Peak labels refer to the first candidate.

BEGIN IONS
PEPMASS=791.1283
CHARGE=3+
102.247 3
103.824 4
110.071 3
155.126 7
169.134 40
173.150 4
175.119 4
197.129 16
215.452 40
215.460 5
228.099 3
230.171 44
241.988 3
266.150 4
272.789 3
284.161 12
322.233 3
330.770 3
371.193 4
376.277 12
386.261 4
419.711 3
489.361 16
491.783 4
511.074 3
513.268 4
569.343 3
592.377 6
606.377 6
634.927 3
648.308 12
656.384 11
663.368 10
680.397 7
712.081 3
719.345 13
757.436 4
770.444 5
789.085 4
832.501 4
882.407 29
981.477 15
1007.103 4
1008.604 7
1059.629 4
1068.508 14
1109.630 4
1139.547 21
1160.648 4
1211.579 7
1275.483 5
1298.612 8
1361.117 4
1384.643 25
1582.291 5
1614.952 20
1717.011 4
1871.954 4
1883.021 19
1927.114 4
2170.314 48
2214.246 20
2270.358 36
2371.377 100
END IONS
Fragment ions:
m/z 230.17: whole tag
m/z 376.28: y1
m/z 489.36: y2
m/z 606.38: b6^2+
m/z 656.38: b3
m/z 757.44: b4
m/z 770.44: b10^2+
m/z 832.50: y5
m/z 1160.65: y9
m/z 1614.95: y11
m/z 1883.02: b13
m/z 2371.38: p
Best hit: [+229.1629]-TPK[+100.0160]TPK[+229.1629]GPSSVEDIK[+229.1629] [35%]
Observed mass: 2370.363 Da

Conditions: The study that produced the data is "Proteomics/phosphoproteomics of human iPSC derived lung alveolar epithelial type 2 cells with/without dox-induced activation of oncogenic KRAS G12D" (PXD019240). Source organism: Homo sapiens. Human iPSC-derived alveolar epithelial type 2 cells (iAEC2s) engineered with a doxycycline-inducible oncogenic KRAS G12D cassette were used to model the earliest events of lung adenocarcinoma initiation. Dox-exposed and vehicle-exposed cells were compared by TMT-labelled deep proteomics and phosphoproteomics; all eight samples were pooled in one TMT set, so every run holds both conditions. Sample conditions: strain: iPSC line with NKX2-1 GFP and SFTPC tdTomato reporters; material: iPSC-derived alveolar epithelial type 2 cells; genotype: doxycycline-inducible KRAS G12D in AAVS1; extract: whole proteome; tmt mix: doxycycline vs vehicle. Cleavage enzyme: trypsin. Mass spectrometer: Q Exactive HF-X. Fragments with a clear isotope pattern were recalculated as singly charged ions.